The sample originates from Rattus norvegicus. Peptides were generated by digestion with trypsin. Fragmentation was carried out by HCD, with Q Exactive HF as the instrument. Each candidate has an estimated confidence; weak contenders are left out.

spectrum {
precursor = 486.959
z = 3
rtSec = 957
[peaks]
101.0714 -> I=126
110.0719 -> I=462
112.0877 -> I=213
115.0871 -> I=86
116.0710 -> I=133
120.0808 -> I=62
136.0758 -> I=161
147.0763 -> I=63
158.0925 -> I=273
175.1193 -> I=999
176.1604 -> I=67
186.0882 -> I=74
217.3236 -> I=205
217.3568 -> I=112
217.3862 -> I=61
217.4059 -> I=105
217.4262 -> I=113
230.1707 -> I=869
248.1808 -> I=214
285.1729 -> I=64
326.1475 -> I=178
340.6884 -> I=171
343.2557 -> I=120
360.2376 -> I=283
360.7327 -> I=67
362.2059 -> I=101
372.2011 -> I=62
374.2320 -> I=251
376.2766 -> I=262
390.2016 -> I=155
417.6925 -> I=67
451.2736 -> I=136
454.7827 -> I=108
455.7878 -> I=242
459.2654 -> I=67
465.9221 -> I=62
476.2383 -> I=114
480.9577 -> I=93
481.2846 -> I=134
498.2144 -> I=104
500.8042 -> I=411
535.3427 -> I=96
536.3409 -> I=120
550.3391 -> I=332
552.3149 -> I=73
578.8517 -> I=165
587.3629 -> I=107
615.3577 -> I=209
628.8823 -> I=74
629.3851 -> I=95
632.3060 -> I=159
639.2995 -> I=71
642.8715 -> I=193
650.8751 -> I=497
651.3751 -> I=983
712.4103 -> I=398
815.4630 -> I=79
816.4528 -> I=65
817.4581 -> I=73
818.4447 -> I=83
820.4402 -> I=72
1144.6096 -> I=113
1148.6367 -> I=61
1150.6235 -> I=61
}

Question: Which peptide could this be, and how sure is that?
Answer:
* [TMT6plex]-C[Carbamidomethyl]K[TMT6plex]PGVVGQR | 99%

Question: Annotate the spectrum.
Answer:
* 175.1193 = y1
* 459.2654 = y4
* 615.3577 = y6
* 712.4103 = y7
* 535.3427 = y8^2
* 390.2016 = b1
* 374.2320 = b2^2
* 451.2736 = b4^2
* 500.8042 = b5^2
* 550.3391 = b6^2
* 578.8517 = b7^2
* 642.8715 = b8^2
* 158.0925 = y1-17
* 362.2059 = a1
* 480.9577 = p-18^3
* 481.2846 = p-17^3
* 101.0714 = Q immonium
* 112.0877 = R-17 immonium
* 230.1707 = cleaved tag

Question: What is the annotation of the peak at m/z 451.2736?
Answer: The peak at m/z 451.2736 belongs to b4^2, i.e. the first 4 residues (CKPG), charge 2+.

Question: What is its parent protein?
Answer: Laminin subunit gamma 2 (Lamc2, F1LRH4), residues 161 to 169.